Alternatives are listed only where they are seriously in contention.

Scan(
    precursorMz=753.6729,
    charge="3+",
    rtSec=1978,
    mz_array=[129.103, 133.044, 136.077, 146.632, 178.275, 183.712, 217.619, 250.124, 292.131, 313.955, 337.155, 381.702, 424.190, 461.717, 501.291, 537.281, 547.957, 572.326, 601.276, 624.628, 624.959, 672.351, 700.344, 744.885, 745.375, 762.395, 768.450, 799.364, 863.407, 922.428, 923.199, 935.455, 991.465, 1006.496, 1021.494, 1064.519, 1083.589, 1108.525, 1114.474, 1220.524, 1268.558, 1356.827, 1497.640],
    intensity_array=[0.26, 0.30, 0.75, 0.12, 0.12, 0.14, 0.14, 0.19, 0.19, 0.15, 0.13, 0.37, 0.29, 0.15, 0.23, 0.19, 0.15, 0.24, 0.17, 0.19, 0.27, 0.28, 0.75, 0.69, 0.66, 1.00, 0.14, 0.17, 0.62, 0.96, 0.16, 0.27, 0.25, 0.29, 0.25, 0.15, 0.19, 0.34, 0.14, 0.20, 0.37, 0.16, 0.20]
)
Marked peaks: 133.044 (imm. C(cam)), 136.077 (imm. Y), 292.131 (b6-H2O^2+), 381.702 (y6^2+), 461.717 (y7^2+), 537.281 (y4), 601.276 (b6), 672.351 (a7), 700.344 (b7), 745.375 (y6-NH3), 762.395 (y6), 863.407 (b8), 922.428 (y7), 991.465 (b9), 1021.494 (y8), 1108.525 (y9), 1220.524 (b11-H2O), 1268.558 (y10), 1497.640 (b13)
Plausible peptides:
1. NARGDSVYQC[Carbamidomethyl]SVC[Carbamidomethyl]PQSFQR: 99%
Molecular formula: C92H143N31O32S2 | Precursor error: +0.5 ppm | Backbone bonds with an ion: 9 of 18 | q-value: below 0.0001 | Measured neutral mass: 2257.997 Da | Order taken from the database: N1-S6, P14-Q15, S16-R19

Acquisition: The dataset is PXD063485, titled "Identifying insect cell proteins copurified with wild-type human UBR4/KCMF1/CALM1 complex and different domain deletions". The analysed material came from Trichoplusia ni. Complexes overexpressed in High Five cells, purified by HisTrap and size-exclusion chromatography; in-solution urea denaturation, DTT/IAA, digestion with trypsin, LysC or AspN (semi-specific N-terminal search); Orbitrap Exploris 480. Sample details: strain: High Five cells; material: purified recombinant human UBR4/KCMF1/CALM1 complex with copurified insect proteins; extract: HisTrap affinity and size-exclusion purification. Enzymatic digestion was performed using trypsin. These are HCD spectra acquired on Orbitrap Exploris 480.